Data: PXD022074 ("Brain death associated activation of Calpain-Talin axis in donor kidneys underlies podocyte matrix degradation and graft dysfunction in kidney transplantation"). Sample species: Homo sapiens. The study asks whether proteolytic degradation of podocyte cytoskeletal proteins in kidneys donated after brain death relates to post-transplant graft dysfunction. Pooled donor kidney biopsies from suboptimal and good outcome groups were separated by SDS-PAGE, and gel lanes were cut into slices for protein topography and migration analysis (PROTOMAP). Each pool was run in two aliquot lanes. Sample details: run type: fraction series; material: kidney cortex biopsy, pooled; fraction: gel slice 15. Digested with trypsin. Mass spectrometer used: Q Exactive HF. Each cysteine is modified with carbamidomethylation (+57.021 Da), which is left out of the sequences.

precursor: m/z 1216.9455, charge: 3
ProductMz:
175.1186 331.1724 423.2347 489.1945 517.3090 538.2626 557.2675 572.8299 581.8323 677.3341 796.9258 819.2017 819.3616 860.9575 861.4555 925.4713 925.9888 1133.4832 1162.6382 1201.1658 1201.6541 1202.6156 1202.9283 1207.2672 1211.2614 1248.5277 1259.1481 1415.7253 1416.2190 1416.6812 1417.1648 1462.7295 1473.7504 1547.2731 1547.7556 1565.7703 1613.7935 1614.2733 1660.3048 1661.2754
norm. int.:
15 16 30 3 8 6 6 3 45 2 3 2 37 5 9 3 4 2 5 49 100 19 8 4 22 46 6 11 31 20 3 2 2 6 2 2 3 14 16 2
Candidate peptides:
1. SSRPEFDWQDPLVLEEQLTTDEILIRDTFR | 90%
Molecular formula: C162H250N42O54 | Theoretical neutral mass: 3647.8108 Da | Precursor error: +1.1 ppm | Matched intensity: 65% | Cleavages seen: 13 of 29 | Protein match: Glutaryl-CoA dehydrogenase, mitochondrial (GCDH, Q92947) | Residues: 43-72
Marked peaks:
175.1186	y1
331.1724	b3
423.2347	y3
489.1945	internal-PEFD
517.3090	y8²⁺
538.2626	y4
557.2675	b5
572.8299	y9-H2O²⁺
581.8323	y9²⁺
677.3341	y5-NH3
796.9258	y13²⁺
819.3616	b7
860.9575	y14²⁺
861.4555	y14²⁺ M+1
925.4713	y15²⁺
1133.4832	b9
1162.6382	y9
1201.1658	y20²⁺
1211.2614	precursor-NH3³⁺
1248.5277	b10
1415.7253	y23²⁺
1416.2190	y23²⁺ M+1
1462.7295	y12-NH3
1547.2731	b26-H2O²⁺
1547.7556	b26-NH3²⁺
1613.7935	b27²⁺